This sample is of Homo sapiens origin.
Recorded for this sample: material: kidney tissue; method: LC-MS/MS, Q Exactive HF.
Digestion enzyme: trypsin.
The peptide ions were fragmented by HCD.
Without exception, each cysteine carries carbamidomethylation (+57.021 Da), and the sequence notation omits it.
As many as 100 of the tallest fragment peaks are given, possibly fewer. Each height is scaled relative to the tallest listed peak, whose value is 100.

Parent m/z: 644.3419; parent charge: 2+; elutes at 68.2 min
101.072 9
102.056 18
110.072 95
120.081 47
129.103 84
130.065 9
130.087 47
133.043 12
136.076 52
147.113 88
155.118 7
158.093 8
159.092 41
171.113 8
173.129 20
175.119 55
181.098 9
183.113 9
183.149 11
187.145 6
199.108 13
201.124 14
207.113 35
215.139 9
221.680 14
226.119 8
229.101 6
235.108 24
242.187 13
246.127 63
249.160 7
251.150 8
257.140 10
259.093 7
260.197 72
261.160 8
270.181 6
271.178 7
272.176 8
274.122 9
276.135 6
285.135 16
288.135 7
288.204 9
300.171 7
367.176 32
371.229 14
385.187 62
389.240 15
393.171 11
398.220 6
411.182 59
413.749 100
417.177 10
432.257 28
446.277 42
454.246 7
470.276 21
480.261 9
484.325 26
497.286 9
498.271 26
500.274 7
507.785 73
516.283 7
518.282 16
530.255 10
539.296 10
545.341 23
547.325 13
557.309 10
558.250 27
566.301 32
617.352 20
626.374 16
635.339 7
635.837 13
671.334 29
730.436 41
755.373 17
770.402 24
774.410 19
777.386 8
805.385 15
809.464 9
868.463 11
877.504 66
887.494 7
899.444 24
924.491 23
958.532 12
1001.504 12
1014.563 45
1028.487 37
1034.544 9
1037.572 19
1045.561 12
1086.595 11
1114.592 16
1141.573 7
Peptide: CLHFLVEELK
Conf.: almost certain
Also possible: n/a
Modified residues: only the fixed ones
Chemical formula: C59H94N14O16S
Theoretical neutral mass: 1286.6693 Da
Cleavages seen: 8 of 9
Protein: Mitofusin-1 (MFN1, Q8IWA4)
Protein positions: 260-269
Protein's organism: Homo sapiens
Precursor neutral mass: 1286.669 Da
Peak assignments:
m/z 102.056: imm. E
m/z 110.072: imm. H
m/z 120.081: imm. F
m/z 129.103: y1-H2O
m/z 130.087: y1-NH3
m/z 133.043: a1
m/z 147.113: y1
m/z 242.187: y2-H2O
m/z 246.127: a2
m/z 251.150: internal LH
m/z 257.140: internal HF-CO
m/z 259.093: internal EE
m/z 260.197: y2
m/z 261.160: internal FL
m/z 274.122: b2
m/z 285.135: internal HF
m/z 300.171: y5-H2O++
m/z 371.229: y3-H2O
m/z 389.240: y3
m/z 393.171: b3-H2O
m/z 398.220: internal LHF
m/z 411.182: b3
m/z 497.286: internal HFLV
m/z 500.274: y4-H2O
m/z 507.785: y8++
m/z 518.282: y4
m/z 530.255: a4
m/z 558.250: b4
m/z 617.352: y5
m/z 635.339: prec-H2O++
m/z 671.334: b5
m/z 730.436: y6
m/z 770.402: b6
m/z 877.504: y7
m/z 899.444: b7
m/z 1014.563: y8
m/z 1028.487: b8
m/z 1141.573: b9